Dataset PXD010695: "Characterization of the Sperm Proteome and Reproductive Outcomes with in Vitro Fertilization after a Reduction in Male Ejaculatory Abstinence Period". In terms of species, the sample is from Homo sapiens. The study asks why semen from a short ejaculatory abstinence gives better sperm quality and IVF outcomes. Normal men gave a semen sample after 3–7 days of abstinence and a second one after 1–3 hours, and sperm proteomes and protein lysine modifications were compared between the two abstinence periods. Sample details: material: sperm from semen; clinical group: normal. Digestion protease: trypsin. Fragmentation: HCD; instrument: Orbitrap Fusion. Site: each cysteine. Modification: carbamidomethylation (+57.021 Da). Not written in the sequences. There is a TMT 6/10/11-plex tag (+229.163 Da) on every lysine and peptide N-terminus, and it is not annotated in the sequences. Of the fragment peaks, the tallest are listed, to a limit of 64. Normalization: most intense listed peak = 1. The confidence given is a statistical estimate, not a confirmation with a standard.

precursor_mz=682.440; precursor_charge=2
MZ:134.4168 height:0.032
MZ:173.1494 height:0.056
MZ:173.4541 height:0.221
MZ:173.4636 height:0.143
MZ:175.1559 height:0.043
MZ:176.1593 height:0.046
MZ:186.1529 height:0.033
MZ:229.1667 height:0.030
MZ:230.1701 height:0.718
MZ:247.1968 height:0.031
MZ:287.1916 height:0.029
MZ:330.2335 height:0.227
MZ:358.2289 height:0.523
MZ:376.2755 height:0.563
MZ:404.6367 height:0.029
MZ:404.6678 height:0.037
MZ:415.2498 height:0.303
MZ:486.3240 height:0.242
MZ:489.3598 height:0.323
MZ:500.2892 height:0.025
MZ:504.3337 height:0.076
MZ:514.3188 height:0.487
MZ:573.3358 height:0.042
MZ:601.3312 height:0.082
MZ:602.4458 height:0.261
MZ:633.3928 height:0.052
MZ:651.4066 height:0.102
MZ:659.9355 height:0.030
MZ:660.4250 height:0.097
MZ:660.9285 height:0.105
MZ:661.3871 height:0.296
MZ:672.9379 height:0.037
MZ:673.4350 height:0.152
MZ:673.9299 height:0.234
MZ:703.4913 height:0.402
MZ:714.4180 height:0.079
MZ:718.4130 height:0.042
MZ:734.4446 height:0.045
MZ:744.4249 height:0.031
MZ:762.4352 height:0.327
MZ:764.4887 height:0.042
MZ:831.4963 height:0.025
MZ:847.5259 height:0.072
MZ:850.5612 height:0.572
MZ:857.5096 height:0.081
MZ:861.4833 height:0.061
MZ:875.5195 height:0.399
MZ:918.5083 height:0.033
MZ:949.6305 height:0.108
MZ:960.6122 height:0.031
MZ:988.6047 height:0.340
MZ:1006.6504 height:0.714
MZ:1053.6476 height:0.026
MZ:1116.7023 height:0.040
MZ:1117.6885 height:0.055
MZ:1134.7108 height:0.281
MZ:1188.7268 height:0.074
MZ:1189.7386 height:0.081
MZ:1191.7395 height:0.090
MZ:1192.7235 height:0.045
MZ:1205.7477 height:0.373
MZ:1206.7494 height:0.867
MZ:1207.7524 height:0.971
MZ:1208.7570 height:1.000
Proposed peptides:
* QGVFTLLK	high
Elemental formula: C59[13C]8H112N12[15N]2O15
Cleavages seen: 7 of 7
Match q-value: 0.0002
Taxon: Homo sapiens
Neutral mass: 1362.865 Da
Order taken from the database: none
Assigned peaks: 230.17 cleaved tag, 330.23 a1, 358.23 b1, 376.28 y1, 415.25 b2, 486.32 a3, 489.36 y2, 514.32 b3, 602.45 y3, 633.39 a4, 661.39 b4, 673.44 precursor-H2O^2+, 673.93 precursor-NH3^2+, 703.49 y4, 734.44 a5, 744.42 b5-H2O, 762.44 b5, 847.53 a6, 850.56 y5, 857.51 b6-H2O, 875.52 b6, 949.63 y6, 960.61 a7, 988.60 b7, 1006.65 y7
Probable second peptide in the scan: GAGWLFGAK/2 at m/z 682.91, with 504.33 y3, 601.33 b4, 651.41 y4, 714.42 b5, 764.49 y5, 861.48 b6, 918.51 b7